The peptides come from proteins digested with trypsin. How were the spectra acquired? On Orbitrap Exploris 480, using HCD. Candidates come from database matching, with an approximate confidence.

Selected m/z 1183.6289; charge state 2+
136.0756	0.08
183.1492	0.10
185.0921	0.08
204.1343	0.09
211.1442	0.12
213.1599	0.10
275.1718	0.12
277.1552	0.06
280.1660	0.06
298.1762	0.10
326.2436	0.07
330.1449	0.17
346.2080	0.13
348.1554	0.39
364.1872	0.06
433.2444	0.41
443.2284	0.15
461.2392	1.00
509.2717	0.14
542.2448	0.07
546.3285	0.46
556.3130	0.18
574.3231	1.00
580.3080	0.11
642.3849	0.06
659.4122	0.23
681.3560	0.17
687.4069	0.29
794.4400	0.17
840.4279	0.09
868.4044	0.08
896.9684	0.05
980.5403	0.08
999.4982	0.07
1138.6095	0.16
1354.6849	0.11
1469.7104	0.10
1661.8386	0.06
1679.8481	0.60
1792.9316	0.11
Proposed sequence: IPSYILPIDTDGTSVLTAYAAGK - 0.99
Mods: none
Calculated monoisotopic mass: 2365.2417 Da
Error: +0.7 ppm
Matched intensity: 96%
Backbone bonds with an ion: 16 of 22
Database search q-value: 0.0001
Measured neutral mass: 2365.243 Da
Order not fixed by the main ion series: I1-P2, P7-I8, T10-D11, G12-T13, S14-V15, G22-K23
Explained peaks:
- y2, 204.1343
- y3, 275.1718
- y4, 346.2080
- y5, 509.2717
- y6, 580.3080
- y7, 681.3560
- y8, 794.4400
- y10, 980.5403
- y12, 1138.6095
- y14, 1354.6849
- y15, 1469.7104
- y17, 1679.8481
- y17²⁺, 840.4279
- y18, 1792.9316
- y18²⁺, 896.9684
- b2, 211.1442
- b3, 298.1762
- b4, 461.2392
- b5, 574.3231
- b6, 687.4069
- y17-H2O, 1661.8386
- b3-H2O, 280.1660
- b4-H2O, 443.2284
- b5-H2O, 556.3130
- a2, 183.1492
- a4, 433.2444
- a5, 546.3285
- a6, 659.4122
- PS internal, 185.0921
- VL internal, 213.1599
- YI internal, 277.1552
- PSY-H2O internal, 330.1449
- PSY internal, 348.1554
- SYI internal, 364.1872
- PIDTD internal, 542.2448
- imm Y, 136.0756